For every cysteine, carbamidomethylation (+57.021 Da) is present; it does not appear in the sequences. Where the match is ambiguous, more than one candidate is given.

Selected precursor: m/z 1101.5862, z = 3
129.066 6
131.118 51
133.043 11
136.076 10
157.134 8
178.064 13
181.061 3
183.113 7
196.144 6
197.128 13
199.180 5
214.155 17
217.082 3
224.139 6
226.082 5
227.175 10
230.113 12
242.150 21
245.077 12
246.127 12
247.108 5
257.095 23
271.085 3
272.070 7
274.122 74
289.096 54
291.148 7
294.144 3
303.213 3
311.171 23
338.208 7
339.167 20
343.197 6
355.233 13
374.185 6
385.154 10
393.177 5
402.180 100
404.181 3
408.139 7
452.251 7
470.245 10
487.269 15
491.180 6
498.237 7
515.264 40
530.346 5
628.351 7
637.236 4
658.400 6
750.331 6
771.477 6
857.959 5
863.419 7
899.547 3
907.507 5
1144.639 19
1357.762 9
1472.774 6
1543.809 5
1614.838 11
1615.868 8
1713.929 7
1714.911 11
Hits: {"LCQLIDEYTQILVVAADNVGSTQLQNIRK": "50%", "ICQLIDEYTQILVVAADNVGSTQLQNIRK": "50%"}
I/L variants: identical fragment masses.
Precursor neutral mass: 3301.737 Da
Peak identities under the best match:
  402.180 b(3)
  274.122 b(2)
  289.096 CQ internal
  515.264 b(4)
  242.150 QL internal
  1144.639 y(10)
  214.155 QL-CO internal
  487.269 a(4)
  355.233 QLI internal
  246.127 a(2)
  245.077 DE internal
  230.113 TQ internal
  1614.838 y(15)
  133.043 imm C(cam)
  385.154 b(3)-NH3
  227.175 LI internal
  136.076 imm Y
  1357.762 y(12)
  408.139 DEY internal
  1713.929 y(16)
  498.237 b(4)-NH3
  628.351 b(5)
  658.400 y(5)
  1472.774 y(13)
  343.197 TQI internal
  374.185 a(3)
  771.477 y(6)
  1543.809 y(14)
  199.180 LI-CO internal
  393.177 YTQ internal
  530.346 y(4)
  303.213 y(2)
  899.547 y(7)
  217.082 DE-CO internal

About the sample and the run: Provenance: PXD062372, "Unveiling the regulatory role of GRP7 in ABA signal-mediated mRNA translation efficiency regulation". The material is from Arabidopsis thaliana. Sample conditions: material: seedlings, 3 days old; strain: Col-0; genotype: pACTIN2::FLAG-eL18y transgenic; extract: anti-FLAG immunoprecipitate; method: in-gel digest, nanoLC-MS/MS Q Exactive. Peptides were generated by digestion with trypsin. Tandem mass spectra were obtained by HCD.